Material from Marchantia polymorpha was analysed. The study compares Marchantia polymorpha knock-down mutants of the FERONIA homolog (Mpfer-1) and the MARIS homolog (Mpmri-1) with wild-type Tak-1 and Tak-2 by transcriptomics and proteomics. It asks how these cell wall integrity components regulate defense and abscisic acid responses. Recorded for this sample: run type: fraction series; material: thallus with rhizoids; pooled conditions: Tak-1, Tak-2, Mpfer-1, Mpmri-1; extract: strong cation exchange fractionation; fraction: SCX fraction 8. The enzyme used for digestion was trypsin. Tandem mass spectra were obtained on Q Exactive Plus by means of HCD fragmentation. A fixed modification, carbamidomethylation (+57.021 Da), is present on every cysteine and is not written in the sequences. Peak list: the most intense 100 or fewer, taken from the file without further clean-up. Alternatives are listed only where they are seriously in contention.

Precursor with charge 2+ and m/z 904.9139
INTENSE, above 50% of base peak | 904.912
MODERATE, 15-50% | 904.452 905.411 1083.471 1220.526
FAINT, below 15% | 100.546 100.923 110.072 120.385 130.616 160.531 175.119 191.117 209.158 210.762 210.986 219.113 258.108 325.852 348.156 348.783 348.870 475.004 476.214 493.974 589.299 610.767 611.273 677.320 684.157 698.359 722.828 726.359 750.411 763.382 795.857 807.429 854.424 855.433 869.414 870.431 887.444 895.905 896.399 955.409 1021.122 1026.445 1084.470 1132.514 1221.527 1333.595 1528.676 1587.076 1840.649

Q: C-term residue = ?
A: It is arginine (R).

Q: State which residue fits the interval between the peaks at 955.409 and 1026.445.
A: The residue mass of alanine (A) is 71.037, which matches the gap of 71.036.

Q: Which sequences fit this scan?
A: AFEQIHGAYDSATNER
How sure: 0.99

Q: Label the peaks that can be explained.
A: 110.07 [imm(H)]; 175.12 [y1]; 191.12 [a2]; 219.11 [b2]; 258.11 [int(EQ)]; 348.16 [b3]; 476.21 [b4]; 589.30 [b5]; 610.77 [y11(2+)]; 611.27 [y11(2+) iso1]; 677.32 [y6]; 698.36 [a6]; 722.83 [y13-NH3(2+)]; 726.36 [b6]; 795.86 [y14(2+)]; 854.42 [b8]; 855.43 [b8 iso1]; 895.91 [precursor-H2O(2+)]; 896.40 [precursor-H2O(2+) iso1]; 904.91 [precursor(2+)]; 905.41 [precursor(2+) iso1]; 955.41 [y8]; 1026.45 [y9]; 1083.47 [y10]; 1084.47 [y10 iso1]; 1132.51 [b10]; 1220.53 [y11]; 1221.53 [y11 iso1]; 1333.60 [y12]

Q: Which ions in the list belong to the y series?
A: y1, y6, y8, y9, y10, y11, y12 and y14.

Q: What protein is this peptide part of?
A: Ribosomal protein S35, mitochondrial (Mp_4g05070, A0AAF6B6I4), residues 182 to 197.